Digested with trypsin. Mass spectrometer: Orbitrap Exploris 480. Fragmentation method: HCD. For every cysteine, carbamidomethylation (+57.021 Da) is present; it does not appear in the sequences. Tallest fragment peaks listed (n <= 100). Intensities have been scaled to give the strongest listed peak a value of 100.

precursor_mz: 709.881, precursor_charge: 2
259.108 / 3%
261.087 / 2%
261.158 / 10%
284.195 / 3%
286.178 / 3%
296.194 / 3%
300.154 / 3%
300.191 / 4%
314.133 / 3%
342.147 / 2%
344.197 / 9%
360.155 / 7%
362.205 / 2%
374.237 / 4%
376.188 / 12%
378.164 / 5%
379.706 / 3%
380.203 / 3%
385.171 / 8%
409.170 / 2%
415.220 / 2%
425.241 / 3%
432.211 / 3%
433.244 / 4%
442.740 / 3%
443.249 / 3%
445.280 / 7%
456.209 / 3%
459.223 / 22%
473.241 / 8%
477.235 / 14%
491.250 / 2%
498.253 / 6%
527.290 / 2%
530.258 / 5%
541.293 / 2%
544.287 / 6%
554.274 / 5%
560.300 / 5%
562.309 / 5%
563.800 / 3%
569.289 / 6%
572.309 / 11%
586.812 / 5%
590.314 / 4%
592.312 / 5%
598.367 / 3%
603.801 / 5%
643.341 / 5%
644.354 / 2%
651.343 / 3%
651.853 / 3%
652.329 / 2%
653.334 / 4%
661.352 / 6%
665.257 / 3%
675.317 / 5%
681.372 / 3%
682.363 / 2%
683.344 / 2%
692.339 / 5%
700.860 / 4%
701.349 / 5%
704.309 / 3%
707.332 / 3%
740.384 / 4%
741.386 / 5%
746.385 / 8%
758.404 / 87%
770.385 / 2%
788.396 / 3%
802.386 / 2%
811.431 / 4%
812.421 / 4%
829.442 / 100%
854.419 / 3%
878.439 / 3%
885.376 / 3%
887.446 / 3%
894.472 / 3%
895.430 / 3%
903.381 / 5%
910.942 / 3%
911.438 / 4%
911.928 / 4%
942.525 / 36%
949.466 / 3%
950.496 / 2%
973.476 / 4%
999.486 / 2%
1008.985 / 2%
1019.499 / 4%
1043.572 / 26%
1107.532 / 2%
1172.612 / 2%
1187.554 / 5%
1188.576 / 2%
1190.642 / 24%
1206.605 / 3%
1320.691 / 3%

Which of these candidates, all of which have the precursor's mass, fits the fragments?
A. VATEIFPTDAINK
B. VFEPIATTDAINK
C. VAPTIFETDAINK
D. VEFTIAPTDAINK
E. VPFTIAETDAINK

Chosen: D (VEFTIAPTDAINK). The number of matched b and y ions is 7 for A, 11 for B, 6 for C, 15 for D and 7 for E.

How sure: confident
Ions assigned: y2 (261.158) | y3 (374.237) | y4 (445.280) | y5 (560.300) | y7²⁺ (379.706) | y8 (829.442) | y8²⁺ (415.220) | y9 (942.525) | y10 (1043.572) | y11 (1190.642) | b3 (376.188) | b4 (477.235) | b5 (590.314) | b6 (661.352) | b7 (758.404) | y7-NH3 (741.386) | y8-H2O (811.431) | y8-NH3 (812.421) | y11-H2O (1172.612) | y11-H2O²⁺ (586.812) | y12-H2O²⁺ (651.343) | b4-H2O (459.223) | b5-H2O (572.309) | b6-H2O (643.341) | b7-H2O (740.384) | internal TIA (286.178) | internal DAI (300.154) | internal PTD (314.133) | internal FTI-H2O (344.197) | internal EFT-H2O (360.155) | internal FTI (362.205) | internal EFT (378.164) | internal APTD (385.171) | internal FTIA (433.244) | internal EFTI (491.250) | internal PTDAI (498.253)